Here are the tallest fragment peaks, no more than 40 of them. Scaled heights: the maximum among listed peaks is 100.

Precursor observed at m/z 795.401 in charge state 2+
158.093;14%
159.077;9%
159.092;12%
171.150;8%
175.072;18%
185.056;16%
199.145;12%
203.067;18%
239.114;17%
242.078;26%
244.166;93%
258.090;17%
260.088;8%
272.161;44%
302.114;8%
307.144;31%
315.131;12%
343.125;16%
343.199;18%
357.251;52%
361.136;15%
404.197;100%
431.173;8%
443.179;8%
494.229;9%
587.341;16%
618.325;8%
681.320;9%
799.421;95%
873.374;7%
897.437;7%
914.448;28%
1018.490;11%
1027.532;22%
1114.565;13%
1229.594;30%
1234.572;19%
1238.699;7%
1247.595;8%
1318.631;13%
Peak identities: b1+ at 159.077; a2+ at 244.166; internal PC[Carbamidomethyl] at 258.090; b2+ at 272.161; y2+ at 307.144; internal QGE at 315.131; b3+ at 343.199; y3+ at 404.197; y5+ at 618.325; y9+ at 1018.490; y11-H2O+ at 1229.594; y11+ at 1247.595; y12+ at 1318.631
Peptide call: [Carbamidomethyl]-TLATQGEDVTIPC[Carbamidomethyl]K
Probability correct: 85%
Formula: C66H112N18O25S; Bonds covered: 7 of 13; Observed mass: 1588.787 Da

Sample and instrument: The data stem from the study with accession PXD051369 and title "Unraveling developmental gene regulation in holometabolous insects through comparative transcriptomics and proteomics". The material is from Bombyx mori. Sample conditions: material: whole animal; time: pupa, day 3 post-pupation; stage: pupa. Proteins were digested with trypsin. Data were collected with HCD fragmentation on Orbitrap Exploris 480.